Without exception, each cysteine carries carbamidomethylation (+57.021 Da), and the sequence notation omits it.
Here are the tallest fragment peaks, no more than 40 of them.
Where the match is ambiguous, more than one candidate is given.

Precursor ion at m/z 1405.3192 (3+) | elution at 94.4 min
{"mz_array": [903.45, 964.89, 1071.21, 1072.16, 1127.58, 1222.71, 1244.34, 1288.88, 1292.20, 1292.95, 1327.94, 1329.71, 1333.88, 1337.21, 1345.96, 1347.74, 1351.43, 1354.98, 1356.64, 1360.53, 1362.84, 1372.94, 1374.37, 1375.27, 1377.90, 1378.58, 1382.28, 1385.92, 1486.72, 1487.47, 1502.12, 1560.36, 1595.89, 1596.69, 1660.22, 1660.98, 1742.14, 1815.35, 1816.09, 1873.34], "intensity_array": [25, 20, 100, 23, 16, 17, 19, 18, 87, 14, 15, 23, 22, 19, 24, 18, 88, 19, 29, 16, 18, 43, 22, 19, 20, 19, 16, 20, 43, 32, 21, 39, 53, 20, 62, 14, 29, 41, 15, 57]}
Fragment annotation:
903.45 → y7
964.89 → y16^2
1071.21 → y18^2
1127.58 → y19^2
1292.20 → y22^2
1486.72 → y25^2
1560.36 → y26^2
1595.89 → y27^2
1660.22 → y28^2
1742.14 → y29^2
1815.35 → y30^2
1329.71 → y33^3
What it could be:
1. LNEIDFYEAFMEEPMTIPDKPNSEEEIVSFVEEHR, 90%
Modified residues: none
Formula: C187H277N43O64S2
Precursor mass error: +4.1 ppm
Intensity explained: 44%
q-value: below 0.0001
Precursor neutral mass: 4212.936 Da

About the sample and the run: The digesting enzyme was trypsin. Fragmented by CID. Fragment tolerance: 0.5 m/z.